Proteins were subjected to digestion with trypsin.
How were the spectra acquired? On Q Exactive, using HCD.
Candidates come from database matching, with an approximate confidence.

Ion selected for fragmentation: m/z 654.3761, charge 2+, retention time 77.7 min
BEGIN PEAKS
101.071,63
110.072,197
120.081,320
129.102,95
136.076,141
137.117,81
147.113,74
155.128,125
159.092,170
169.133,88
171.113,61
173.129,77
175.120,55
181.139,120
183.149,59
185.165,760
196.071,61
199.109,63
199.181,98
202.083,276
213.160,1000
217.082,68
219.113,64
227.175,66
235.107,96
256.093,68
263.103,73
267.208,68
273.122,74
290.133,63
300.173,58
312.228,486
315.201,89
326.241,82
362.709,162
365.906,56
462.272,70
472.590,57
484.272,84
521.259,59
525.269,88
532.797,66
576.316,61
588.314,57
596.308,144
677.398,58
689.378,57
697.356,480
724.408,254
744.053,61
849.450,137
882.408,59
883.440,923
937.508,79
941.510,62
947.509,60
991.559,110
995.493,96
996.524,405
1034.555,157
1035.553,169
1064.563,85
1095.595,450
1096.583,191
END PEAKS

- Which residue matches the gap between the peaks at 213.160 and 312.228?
  Difference 99.068, in line with valine (V) (residue mass 99.068).

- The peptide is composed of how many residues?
  It has 11 residues.

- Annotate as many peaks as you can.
  immonium W (159.09); y1 (181.14); a2 (185.17); b2 (213.16); internal-LW (300.17); b3 (312.23); y4 (525.27); y5 (596.31); y6 (697.36); y7 (883.44); y8 (996.52); y9 (1095.60)

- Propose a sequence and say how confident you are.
  VIVLWTANTER[Label:13C(6)] (prob. 99%)

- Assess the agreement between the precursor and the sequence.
  Referenced to the computed m/z of 654.3743, the error is +2.7 ppm.

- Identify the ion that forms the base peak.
  The peak at m/z 213.160 is b2: the first 2 residues (VI), charge 1+.

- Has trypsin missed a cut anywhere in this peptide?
  Missed sites: 0.

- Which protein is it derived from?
  Inositol-3-phosphate synthase 1 (ISYNA1, Q9NPH2), residues 223 to 233.